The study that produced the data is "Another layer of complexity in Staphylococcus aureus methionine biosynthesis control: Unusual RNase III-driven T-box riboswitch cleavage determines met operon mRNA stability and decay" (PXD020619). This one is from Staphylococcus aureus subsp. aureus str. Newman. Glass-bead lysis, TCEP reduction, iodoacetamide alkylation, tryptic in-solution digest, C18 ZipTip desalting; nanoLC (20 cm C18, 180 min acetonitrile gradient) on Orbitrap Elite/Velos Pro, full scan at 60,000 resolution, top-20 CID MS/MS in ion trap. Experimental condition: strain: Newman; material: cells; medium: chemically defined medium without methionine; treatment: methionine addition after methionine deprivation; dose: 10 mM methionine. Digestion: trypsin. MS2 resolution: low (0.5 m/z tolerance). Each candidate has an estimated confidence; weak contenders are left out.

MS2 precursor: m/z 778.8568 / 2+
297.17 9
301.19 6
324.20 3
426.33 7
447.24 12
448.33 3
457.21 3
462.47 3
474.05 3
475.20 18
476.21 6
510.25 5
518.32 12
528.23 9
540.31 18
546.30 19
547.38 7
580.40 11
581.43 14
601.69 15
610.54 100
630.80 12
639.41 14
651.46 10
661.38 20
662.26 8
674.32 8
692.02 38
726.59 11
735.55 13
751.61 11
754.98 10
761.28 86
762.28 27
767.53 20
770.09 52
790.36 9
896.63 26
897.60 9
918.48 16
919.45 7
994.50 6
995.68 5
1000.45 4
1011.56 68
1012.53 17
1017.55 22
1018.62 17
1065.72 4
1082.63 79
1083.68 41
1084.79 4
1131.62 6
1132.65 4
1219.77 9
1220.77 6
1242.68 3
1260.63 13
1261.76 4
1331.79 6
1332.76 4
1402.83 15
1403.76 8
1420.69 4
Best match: SSYHADEQVNEAAK(+8)
How sure: high
Modified residues: a heavy SILAC label on K14 | Monoisotopic mass: 1555.6994 Da | Error: -0.2 ppm | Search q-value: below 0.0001 | Protein match: Lipoyl synthase (lipA, A6QFD6) | Position in protein: 280-293 | Protein's organism: Staphylococcus aureus | Precursor neutral mass: 1555.699 Da | Order not shown by the fragments: none
Peak labels: y3 at 297.17, y4 at 426.33, a4 at 447.24, b4-18 at 457.21, b4 at 475.20, b4 M+1 at 476.21, a5 at 518.32, b5-18 at 528.23, y5 at 540.31, b5 at 546.30, b5 M+1 at 547.38, y11(2+) at 610.54, y6 at 639.41, b6 at 661.38, b6 M+1 at 662.26, y12(2+) at 692.02, y13-18(2+) at 726.59, y13(2+) at 735.55, y7 at 767.53, precursor-18(2+) at 770.09, b7 at 790.36, y8 at 896.63, y8 M+1 at 897.60, b8 at 918.48, b8 M+1 at 919.45, y9-17 at 994.50, b9-17 at 1000.45, y9 at 1011.56, y9 M+1 at 1012.53, b9 at 1017.55, b9 M+1 at 1018.62, y10-17 at 1065.72, y10 at 1082.63, y10 M+1 at 1083.68, b10 at 1131.62, b10 M+1 at 1132.65, y11 at 1219.77, y11 M+1 at 1220.77, b11-18 at 1242.68, b11 at 1260.63, b11 M+1 at 1261.76, b12 at 1331.79, b12 M+1 at 1332.76, b13 at 1402.83, b13 M+1 at 1403.76